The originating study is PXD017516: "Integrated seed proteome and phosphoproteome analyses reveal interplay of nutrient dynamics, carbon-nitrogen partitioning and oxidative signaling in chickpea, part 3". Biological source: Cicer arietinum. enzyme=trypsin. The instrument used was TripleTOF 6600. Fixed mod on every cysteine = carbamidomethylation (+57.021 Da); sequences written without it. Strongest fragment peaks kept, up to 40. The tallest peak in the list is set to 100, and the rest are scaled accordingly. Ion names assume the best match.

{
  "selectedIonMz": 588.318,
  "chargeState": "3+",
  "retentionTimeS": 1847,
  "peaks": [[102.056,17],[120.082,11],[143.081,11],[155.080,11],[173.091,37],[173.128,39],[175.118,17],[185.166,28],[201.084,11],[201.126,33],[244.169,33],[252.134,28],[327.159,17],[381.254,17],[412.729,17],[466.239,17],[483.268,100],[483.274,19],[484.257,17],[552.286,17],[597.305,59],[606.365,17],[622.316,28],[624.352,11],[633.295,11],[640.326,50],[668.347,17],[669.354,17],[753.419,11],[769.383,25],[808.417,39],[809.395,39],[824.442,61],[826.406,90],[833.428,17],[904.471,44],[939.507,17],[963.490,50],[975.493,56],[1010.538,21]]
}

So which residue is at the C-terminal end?
Arginine, R.

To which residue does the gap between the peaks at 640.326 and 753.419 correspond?
Difference 113.093, in line with leucine or isoleucine (L/I) (residue mass 113.084).

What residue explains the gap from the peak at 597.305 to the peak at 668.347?
Taking the difference yields 71.042, in agreement with alanine (A), residue mass 71.037.

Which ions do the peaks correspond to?
y1 +R = 175.118, y4 +PPN = 483.268, y5 +N = 597.305, y6 +A = 668.347, y7 +T = 769.383, y8 +G = 826.406, y9 +I = 939.507, y10 +A = 1010.538, b2 +AE = 201.084, b7 = 640.326, b8 +L = 753.419, b9 +A = 824.442, y4-NH3 = 466.239, y8-H2O = 808.417, y8-NH3 = 809.395, b7-H2O = 622.316, a2 = 173.091, int. GP = 155.080, imm. E = 102.056

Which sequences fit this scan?
  AEGPATILAIGTANPPNR (very strong, 99%)

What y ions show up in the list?
y1, y4, y5, y6, y7, y8, y9 and y10.

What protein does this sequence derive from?
chalcone synthase (LOC101503025, A0A3Q7XHP7), residues 13 to 30; it is shared, with other genes numbering 2.

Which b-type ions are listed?
b2, b7, b8 and b9.